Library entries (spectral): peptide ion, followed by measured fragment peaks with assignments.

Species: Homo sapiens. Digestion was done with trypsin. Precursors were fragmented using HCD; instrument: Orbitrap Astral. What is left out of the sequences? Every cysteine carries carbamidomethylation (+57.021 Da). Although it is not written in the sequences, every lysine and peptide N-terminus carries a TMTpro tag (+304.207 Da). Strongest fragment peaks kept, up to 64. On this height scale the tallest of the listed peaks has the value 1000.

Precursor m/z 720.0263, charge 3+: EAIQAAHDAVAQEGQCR
(110.071 1000) imm(H)
(158.092 123) y1-NH3
(175.118 607) y1
(181.108 95)
(230.171 139)
(233.181 127)
(246.156 568)
(253.092 232) int. HD
(305.216 183) cleaved tag
(324.129 206) int. AHD
(373.721 208)
(375.197 212)
(376.289 126)
(395.166 119) int. AAHD
(404.282 517)
(434.256 176) b1
(459.267 166)
(494.233 95)
(499.287 109)
(504.240 232)
(505.293 830) b2
(513.287 136) b7++
(520.227 448) y4
(534.806 134)
(570.800 602) b8++
(606.319 220) b9++
(618.377 805) b3
(635.779 172) y11++
(697.874 205)
(710.879 230)
(714.346 120) prec-NH3+++
(746.435 480) b4
(777.332 260) y6
(806.489 101)
(817.474 493) b5
(821.366 105)
(848.367 637) y7
(888.506 429) b6
(934.448 92)
(935.540 166)
(947.434 393) y8
(1018.471 817) y9
(1035.498 482)
(1064.583 107)
(1116.473 94) y10-NH3
(1133.499 694) y10
(1134.557 255)
(1193.612 140) b9-H2O
(1209.609 150)
(1259.623 104)
(1260.625 104)
(1263.626 130)
(1264.654 149)
(1266.627 142)
(1270.558 344) y11
(1276.633 342)
(1277.633 770)
(1278.634 787)
(1280.646 373)
(1281.644 387)
(1282.647 654)
(1283.649 788)
(1341.594 216) y12
(1412.634 144) y13
Certainty: almost certain

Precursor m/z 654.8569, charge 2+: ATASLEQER
(110.071 184)
(136.076 70)
(158.094 77) y1-NH3
(175.119 490) y1
(181.099 79)
(187.084 89)
(230.170 261)
(231.098 67)
(233.180 64)
(235.663 81)
(269.127 73)
(287.169 92)
(298.032 65)
(304.160 83) y2
(305.213 61) cleaved tag
(316.166 61)
(331.193 60)
(376.255 121) b1
(418.227 98)
(420.240 81)
(432.218 127) y3
(451.318 76)
(460.201 99)
(479.277 87)
(485.297 73)
(491.294 77)
(512.609 64)
(519.285 139)
(538.620 68)
(548.336 61) b3
(617.355 79) b4-H2O
(632.864 71)
(635.369 135) b4
(645.426 101)
(645.863 169)
(648.331 220)
(674.341 88) y5
(683.370 62)
(720.452 73)
(763.369 60)
(808.912 64)
(844.413 81)
(859.451 61)
(873.427 84)
(877.494 64) b6
(933.463 108) y8
(939.542 116)
(952.456 70)
(1004.496 82)
(1079.544 162)
(1111.584 72)
(1129.557 204)
(1130.552 217)
(1134.561 133)
(1136.564 65)
(1146.573 180)
(1147.574 686)
(1148.571 1000)
(1151.583 420)
(1152.584 615)
(1153.592 914)
(1178.578 90)
(1182.588 74)
(1183.570 63)
Certainty: almost certain

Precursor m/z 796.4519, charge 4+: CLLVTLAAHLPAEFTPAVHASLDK
(110.071 1000) imm(H)
(169.097 75) int. PA
(181.107 143) int. AH-CO
(199.108 65) int. TP
(209.103 141) int. AH
(223.155 61) int. HL-CO
(251.149 68) int. HL
(298.138 118) int. PAE
(322.186 48) int. AHL
(346.210 95)
(395.743 70)
(411.204 54)
(436.257 52)
(437.262 253)
(445.205 54) int. PAEF
(446.269 75)
(451.318 153) y1
(465.244 59) b1
(487.780 113) y6++
(493.803 257)
(502.809 62)
(538.327 111)
(538.986 55)
(566.346 126) y2
(578.329 107) b2
(590.342 221)
(596.345 72)
(621.364 78) y9++
(628.379 93)
(642.375 119) b9++
(679.428 56) y3
(680.387 97) y23++++
(691.411 165) b3
(698.918 61) b10++
(731.380 75)
(765.891 59)
(766.392 81)
(766.461 224) y4
(774.395 53)
(775.399 87)
(790.487 125) b4
(806.446 53) b20+++
(837.495 126) y5
(847.486 110) b13++
(854.439 67)
(867.938 52)
(868.435 63)
(873.528 97)
(891.528 89) b5
(893.982 165) y14++
(894.496 77)
(894.950 85)
(903.453 85)
(903.963 103)
(952.987 82)
(974.557 149) y6
(1004.611 92) b6
(1055.586 79) b17++
(1075.654 101) b7
(1111.540 55)
(1146.683 267) b8
(1212.622 47)
(1241.721 162) y9
(1325.698 65)
Certainty: almost certain

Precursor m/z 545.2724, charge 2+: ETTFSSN
(110.071 268)
(111.055 35)
(120.080 1000) imm(F)
(147.076 74)
(157.060 146)
(157.098 65)
(158.101 111)
(159.112 36)
(160.108 74)
(161.115 90)
(164.127 67)
(175.118 40)
(185.054 103)
(202.083 91) y2-H2O
(203.066 379) y2-NH3
(217.097 83)
(220.092 194) y2
(230.170 56)
(254.075 97)
(259.149 38)
(264.660 35)
(271.103 240)
(272.086 47)
(289.112 98) y3-H2O
(300.667 89)
(304.130 41)
(305.218 37)
(307.124 61) y3
(335.201 282)
(356.723 37)
(399.232 176)
(404.281 35)
(406.265 39) a1
(433.270 37)
(434.255 367) b1
(507.308 58) a2
(507.801 99)
(517.296 133) b2-H2O
(531.282 40)
(532.340 165)
(535.304 264) b2
(592.323 101)
(608.359 107) a3
(618.340 333) b3-H2O
(636.353 496) b3
(691.429 37)
(700.398 34)
(701.388 45)
(711.404 59)
(727.927 44)
(737.414 36)
(739.394 64)
(755.429 82) a4
(765.411 147) b4-H2O
(782.729 65)
(783.422 296) b4
(842.466 131)
(852.437 183) b5-H2O
(853.466 66)
(855.477 68)
(857.480 88)
(870.451 125) b5
(929.496 37)
(957.484 157) b6
Certainty: almost certain